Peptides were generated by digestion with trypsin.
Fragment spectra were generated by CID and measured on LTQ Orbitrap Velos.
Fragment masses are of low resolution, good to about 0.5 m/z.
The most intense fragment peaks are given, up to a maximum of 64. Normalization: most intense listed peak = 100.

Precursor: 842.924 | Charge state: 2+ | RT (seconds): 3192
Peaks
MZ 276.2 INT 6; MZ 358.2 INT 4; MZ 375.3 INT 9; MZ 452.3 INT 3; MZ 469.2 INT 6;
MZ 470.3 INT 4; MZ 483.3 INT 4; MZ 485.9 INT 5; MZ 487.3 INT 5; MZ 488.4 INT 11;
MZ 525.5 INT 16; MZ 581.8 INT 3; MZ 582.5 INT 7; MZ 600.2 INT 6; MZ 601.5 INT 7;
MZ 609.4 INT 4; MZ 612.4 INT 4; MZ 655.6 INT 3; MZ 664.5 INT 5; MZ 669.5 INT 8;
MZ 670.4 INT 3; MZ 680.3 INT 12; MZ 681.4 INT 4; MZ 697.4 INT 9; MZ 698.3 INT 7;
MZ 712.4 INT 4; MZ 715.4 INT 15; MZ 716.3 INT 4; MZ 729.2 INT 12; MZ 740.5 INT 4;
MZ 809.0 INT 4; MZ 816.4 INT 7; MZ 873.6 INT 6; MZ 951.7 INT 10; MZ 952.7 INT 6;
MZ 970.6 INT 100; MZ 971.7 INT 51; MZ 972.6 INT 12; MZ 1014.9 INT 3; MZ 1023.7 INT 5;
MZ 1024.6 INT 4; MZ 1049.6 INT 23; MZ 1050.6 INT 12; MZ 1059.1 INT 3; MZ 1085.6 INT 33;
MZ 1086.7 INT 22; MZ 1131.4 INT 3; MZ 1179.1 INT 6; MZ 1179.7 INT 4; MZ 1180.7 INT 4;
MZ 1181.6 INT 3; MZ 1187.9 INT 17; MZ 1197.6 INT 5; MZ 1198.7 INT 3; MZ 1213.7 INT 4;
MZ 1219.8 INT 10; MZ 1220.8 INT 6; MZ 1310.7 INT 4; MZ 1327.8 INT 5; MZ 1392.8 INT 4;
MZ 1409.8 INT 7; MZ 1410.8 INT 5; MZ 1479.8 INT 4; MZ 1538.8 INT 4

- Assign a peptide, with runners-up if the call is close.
  EVENQDPGSQILVEK (99%)

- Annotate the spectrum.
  {"276.2": "y2", "375.3": "y3", "485.9": "y9(2+)", "488.4": "y4", "582.5": "b5-H2O", "600.2": "b5", "601.5": "y5", "664.5": "y12(2+)", "697.4": "b6-H2O", "712.4": "y6-NH3", "715.4": "b6", "716.3": "b6 M+1", "729.2": "y13(2+)", "816.4": "y7", "873.6": "y8", "970.6": "y9", "971.7": "y9 M+1", "1085.6": "y10", "1086.7": "y10 M+1", "1179.7": "b11-H2O", "1197.6": "b11", "1198.7": "b11 M+1", "1213.7": "y11", "1327.8": "y12", "1392.8": "b13-NH3", "1409.8": "b13", "1410.8": "b13 M+1"}

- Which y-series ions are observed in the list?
  y2, y3, y4, y5, y7, y8, y9, y10, y11, y12 and y13.